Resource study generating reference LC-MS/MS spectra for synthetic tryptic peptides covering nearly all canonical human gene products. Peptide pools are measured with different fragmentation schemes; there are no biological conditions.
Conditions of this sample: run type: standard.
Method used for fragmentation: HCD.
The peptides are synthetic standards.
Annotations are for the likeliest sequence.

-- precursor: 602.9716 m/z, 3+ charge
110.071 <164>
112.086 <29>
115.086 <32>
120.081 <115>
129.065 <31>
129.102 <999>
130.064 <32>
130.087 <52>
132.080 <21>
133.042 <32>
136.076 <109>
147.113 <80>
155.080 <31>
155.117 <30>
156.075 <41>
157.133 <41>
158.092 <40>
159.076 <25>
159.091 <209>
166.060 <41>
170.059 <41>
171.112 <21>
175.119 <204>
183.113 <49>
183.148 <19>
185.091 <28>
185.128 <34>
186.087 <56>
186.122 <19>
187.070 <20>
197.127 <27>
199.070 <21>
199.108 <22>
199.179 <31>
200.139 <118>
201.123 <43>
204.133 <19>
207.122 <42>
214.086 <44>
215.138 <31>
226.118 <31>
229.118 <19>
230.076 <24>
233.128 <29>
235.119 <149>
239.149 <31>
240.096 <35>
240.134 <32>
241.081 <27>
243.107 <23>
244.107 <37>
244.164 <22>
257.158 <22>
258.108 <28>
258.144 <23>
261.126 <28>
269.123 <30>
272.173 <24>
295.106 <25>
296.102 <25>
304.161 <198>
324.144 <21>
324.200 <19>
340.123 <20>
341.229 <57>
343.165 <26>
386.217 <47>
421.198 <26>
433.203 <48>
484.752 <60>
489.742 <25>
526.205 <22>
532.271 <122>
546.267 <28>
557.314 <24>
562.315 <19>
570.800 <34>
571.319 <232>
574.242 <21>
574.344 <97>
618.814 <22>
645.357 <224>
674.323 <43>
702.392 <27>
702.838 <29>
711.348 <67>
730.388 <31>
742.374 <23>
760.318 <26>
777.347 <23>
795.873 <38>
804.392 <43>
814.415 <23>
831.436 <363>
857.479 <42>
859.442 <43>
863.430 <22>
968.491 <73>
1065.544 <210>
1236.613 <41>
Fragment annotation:
* 175.12 = y1 +R
* 304.16 = y2 +E
* 433.20 = y3 +E
* 532.27 = y4 +V
* 645.36 = y5 +I
* 831.44 = y6 +W
* 968.49 = y7 +H
* 484.75 = y7²⁺
* 1065.54 = y8 +P
* 1236.61 = y10 +GN
* 618.81 = y10²⁺
* 711.35 = y12²⁺ +GQ
* 804.39 = y13²⁺ +W
* 200.14 = b2 +AK
* 386.22 = b3 +W
* 158.09 = y1-NH3
* 814.42 = y6-NH3
* 674.32 = y11-NH3²⁺
* 702.84 = y12-NH3²⁺
* 795.87 = y13-NH3²⁺
* 859.44 = y14-H2O²⁺
* 183.11 = b2-NH3
* 243.11 = int GQG
* 269.12 = int GNP
* 421.20 = int PHW
* 110.07 = Imm-H
* 112.09 = Imm-R-NH3
* 159.09 = Imm-W
Suggested sequence: AKWGQGNPHWIVEER
Probability correct: 0.99
Chemical formula: C82H119N25O22
Calculated mass: 1805.8962 Da
Cleavages seen: 11 of 14